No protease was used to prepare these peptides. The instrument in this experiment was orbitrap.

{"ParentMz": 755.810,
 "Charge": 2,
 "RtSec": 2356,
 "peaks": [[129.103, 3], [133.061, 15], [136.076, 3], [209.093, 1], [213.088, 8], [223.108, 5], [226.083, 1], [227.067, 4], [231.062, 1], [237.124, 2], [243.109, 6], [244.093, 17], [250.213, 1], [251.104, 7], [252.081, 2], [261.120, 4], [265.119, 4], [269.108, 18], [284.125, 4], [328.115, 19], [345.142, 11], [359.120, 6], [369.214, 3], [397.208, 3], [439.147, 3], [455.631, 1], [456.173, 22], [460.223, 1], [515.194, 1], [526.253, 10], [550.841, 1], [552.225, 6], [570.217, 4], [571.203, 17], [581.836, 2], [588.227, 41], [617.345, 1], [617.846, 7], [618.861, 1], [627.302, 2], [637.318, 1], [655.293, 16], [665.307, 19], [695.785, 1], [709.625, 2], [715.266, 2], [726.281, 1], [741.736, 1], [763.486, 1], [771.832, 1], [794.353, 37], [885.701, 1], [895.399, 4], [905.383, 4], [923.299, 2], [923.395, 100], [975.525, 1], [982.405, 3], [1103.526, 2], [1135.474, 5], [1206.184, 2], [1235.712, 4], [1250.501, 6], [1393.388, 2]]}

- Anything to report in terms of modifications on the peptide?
  No, nothing to report.

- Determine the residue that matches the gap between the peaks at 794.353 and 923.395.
  Observed 129.042, residue mass 129.043, matched to glutamate (E).

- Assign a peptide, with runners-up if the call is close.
  1. MHPDALEEPDDQN	0.99

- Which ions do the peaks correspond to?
  y1 at 133.06, internal PD at 213.09, internal DD at 231.06, y2-H2O at 243.11, y2-NH3 at 244.09, y2 at 261.12, b2 at 269.11, internal PDA at 284.13, internal PDD at 328.12, y3-NH3 at 359.12, internal PDAL at 397.21, internal PDDQ at 456.17, internal PDALE at 526.25, b5 at 552.23, y5-H2O at 570.22, y5-NH3 at 571.20, y5 at 588.23, a6 at 637.32, internal PDALEE at 655.29, b6 at 665.31, b7 at 794.35, a8 at 895.40, b8-H2O at 905.38, b8 at 923.40, b10 at 1135.47, b11 at 1250.50

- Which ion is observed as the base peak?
  The ion b8 gives the peak at m/z 923.395; it corresponds to the first 8 residues (MHPDALEE), charge 1+.

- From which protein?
  Low affinity immunoglobulin gamma Fc region receptor II-b (FCGR2B, P31994), residues 296 to 308.

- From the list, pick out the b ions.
  b2, b5, b6, b7, b8, b10 and b11.

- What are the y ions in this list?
  y1, y2 and y5.